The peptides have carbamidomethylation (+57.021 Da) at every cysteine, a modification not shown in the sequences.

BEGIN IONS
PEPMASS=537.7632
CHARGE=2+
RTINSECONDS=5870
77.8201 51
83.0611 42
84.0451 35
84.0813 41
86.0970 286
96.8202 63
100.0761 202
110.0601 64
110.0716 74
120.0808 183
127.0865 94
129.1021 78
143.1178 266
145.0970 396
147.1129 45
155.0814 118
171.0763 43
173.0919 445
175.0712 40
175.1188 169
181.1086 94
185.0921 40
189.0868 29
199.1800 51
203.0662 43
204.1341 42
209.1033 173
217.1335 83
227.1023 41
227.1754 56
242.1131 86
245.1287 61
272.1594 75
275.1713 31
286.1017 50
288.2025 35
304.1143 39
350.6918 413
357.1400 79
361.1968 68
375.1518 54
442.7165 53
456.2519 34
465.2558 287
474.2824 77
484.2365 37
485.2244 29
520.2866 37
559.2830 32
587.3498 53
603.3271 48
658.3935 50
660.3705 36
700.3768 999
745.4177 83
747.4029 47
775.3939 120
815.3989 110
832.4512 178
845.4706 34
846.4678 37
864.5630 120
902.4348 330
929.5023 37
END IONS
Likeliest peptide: ATSDPEIWR [99%]
Molecular formula: C47H71N13O16
Monoisotopic mass: 1073.5142 Da
Matched intensity: 56%
Bond coverage: 7 of 8
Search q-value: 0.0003
Explained peaks: y5+ 700.3768, b2+ 173.0919, y5++ 350.6918, a2+ 145.0970, y7+ 902.4348, immonium L/I 86.0970, y1+ 175.1188, b2-H2O+ 155.0814, y6+ 815.3989, b3-H2O+ 242.1131, b4-H2O+ 357.1400, y3+ 474.2824, y2+ 361.1968, b4+ 375.1518, y7-H2O++ 442.7165, internal TSD-H2O 286.1017, y4+ 603.3271, internal TS-H2O 171.0763, internal SD 203.0662, internal PE 227.1023, internal SD-CO 175.0712, internal TSD 304.1143, immonium E-H2O 84.0451, internal TS 189.0868

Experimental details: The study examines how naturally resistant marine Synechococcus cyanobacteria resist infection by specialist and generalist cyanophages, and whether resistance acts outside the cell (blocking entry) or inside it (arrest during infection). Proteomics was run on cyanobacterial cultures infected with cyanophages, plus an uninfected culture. Enzyme: trypsin. Setup: Q Exactive, HCD.